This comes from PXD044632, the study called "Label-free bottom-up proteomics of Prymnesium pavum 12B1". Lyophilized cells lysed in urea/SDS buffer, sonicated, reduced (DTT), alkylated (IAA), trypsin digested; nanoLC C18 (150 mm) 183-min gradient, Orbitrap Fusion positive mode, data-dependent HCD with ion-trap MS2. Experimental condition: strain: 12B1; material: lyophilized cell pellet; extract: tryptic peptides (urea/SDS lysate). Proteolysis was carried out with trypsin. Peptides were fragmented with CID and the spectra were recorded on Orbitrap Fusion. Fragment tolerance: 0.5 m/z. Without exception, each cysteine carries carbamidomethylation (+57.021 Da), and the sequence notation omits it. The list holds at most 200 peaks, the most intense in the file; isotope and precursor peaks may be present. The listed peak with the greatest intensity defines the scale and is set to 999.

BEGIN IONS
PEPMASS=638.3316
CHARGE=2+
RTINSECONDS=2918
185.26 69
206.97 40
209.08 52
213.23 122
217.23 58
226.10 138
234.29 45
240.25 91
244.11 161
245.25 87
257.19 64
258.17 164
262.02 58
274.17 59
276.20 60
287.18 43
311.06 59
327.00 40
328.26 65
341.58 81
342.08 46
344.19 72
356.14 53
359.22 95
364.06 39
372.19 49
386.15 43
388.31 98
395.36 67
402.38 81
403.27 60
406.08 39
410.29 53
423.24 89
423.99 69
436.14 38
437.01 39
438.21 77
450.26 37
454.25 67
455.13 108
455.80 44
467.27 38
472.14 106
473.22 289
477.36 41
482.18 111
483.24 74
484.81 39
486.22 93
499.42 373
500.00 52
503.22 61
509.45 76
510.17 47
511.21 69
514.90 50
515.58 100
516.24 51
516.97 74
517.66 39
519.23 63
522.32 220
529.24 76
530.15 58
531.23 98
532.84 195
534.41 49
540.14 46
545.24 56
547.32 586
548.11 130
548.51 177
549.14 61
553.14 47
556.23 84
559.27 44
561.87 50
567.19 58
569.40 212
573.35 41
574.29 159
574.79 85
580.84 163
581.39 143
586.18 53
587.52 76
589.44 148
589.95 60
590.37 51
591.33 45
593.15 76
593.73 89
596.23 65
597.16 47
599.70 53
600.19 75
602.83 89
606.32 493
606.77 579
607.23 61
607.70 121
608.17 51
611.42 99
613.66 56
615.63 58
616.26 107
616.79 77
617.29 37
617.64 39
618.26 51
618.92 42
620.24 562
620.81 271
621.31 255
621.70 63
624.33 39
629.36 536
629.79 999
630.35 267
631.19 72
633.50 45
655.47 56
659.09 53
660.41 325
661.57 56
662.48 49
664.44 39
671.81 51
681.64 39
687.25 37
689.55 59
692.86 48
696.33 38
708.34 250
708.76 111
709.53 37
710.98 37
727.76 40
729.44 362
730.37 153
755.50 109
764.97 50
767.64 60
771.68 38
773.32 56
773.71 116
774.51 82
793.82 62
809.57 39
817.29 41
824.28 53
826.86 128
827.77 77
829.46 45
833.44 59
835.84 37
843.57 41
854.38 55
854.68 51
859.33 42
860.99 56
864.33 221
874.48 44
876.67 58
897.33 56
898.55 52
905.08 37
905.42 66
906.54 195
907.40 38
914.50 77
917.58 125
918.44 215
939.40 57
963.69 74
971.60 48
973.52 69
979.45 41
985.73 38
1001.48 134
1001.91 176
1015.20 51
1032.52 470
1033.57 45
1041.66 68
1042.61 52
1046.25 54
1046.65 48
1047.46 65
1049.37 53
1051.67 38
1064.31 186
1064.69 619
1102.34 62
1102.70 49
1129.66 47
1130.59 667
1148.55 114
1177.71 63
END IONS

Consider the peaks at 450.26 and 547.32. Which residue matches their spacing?
With a residue mass of 97.05, proline (P) matches the gap of 97.06.

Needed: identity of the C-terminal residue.
Lysine (K).

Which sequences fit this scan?
DKDGSLLPM(ox)GVK (99%)

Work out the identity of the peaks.
226.10: b2-H2O | 244.11: b2 | 359.22: b3 | 388.31: a4 | 450.26: y4 | 486.22: b5-NH3 | 503.22: b5 | 547.32: y5 | 580.84: y11 2+ | 616.26: b6 | 629.79: parent-H2O 2+ | 660.41: y6 | 661.57: y6 13C | 729.44: b7 | 730.37: b7 13C | 773.71: y7 | 917.58: y9 | 973.52: b9 | 1032.52: y10 | 1033.57: y10 13C | 1129.66: b11

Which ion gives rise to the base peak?
The m/z 629.79 peak is parent-H2O 2+, meaning the whole peptide after loss of water.

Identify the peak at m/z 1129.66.
That peak, m/z 1129.66, is b11: the first 11 residues (DKDGSLLPMGV), charge 1+.